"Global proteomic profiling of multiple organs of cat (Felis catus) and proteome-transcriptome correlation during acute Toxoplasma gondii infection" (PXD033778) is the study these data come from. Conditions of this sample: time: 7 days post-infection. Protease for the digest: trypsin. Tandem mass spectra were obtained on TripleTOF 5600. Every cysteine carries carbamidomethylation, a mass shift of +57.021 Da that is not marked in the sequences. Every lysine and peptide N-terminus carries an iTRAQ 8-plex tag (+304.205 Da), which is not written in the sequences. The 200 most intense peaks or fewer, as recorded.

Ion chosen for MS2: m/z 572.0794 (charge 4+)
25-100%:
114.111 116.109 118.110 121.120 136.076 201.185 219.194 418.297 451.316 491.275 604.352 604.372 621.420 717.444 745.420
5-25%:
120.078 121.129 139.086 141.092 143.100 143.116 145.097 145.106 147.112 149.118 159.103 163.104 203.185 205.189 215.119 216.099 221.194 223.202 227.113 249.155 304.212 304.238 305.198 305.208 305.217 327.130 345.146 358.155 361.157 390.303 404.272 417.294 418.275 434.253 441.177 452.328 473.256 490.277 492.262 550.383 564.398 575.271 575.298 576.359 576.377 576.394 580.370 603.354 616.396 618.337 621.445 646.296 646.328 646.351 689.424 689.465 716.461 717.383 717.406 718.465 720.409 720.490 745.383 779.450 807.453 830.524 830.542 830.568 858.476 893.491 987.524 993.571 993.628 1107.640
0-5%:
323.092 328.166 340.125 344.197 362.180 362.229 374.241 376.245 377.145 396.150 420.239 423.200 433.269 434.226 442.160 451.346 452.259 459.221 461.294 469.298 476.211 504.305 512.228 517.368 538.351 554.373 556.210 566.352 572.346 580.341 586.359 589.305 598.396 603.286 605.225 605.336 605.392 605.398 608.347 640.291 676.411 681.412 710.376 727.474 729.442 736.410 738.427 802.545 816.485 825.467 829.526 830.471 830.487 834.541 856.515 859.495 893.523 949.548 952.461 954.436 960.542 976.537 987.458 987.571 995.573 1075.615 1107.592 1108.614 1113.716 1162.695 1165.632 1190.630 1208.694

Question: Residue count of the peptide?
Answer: Residues: 15.

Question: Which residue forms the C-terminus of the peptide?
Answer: Lysine (K).

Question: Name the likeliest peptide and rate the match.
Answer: EGLLLYNTENNVGLK (0.99)

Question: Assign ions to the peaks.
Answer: reporter ion = 114.11; reporter ion = 116.11; reporter ion = 118.11; reporter ion = 121.12; imm. Y = 136.08; b1 = 434.25; y1 = 451.32; b2 = 491.28; y2 = 564.40; a3 = 576.36; b3 = 604.35; y3 = 621.42; b4 = 717.44; y4 = 720.49; b5 = 830.52; b7 = 1107.64

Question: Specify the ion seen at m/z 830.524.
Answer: You are looking at b5 at m/z 830.524, which corresponds to the first 5 residues (EGLLL), charge 1+.

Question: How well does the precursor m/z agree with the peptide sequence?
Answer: Using the theoretical m/z of 572.0795, one obtains an error of -0.1 ppm.

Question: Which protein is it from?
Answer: Tetraspanin 9 (TSPAN9, A0ABI7ZIY1), residues 456 to 470.